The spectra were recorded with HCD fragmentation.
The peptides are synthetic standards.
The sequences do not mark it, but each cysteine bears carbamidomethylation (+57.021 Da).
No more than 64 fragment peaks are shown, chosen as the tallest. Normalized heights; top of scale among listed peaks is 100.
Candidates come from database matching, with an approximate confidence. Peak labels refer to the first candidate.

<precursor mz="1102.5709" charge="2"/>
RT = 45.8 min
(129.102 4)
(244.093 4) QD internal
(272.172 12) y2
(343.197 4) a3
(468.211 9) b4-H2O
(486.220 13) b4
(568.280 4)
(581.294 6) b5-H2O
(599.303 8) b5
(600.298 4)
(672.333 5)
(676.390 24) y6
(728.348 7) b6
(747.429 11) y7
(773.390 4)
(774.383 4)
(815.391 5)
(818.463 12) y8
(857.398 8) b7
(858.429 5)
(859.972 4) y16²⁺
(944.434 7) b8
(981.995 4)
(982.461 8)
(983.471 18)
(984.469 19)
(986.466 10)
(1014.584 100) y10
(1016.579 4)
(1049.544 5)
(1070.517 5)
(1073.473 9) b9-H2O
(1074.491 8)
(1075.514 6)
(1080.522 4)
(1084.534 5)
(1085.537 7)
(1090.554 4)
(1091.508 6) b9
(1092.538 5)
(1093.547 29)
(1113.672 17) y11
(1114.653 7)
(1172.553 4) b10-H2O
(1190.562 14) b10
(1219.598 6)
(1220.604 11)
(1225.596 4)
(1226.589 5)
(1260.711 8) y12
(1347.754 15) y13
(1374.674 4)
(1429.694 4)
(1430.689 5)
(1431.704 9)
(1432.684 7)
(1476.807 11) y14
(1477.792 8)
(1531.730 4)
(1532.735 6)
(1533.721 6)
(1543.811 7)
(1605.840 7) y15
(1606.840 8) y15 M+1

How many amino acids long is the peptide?
A total of 20 residues.

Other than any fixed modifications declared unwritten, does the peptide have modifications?
No, none.

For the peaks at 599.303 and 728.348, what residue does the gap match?
Difference 129.045, in line with glutamate (E) (residue mass 129.043).

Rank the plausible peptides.
EIQDLEESFVPVAAPLGHPR
ID confidence: 0.99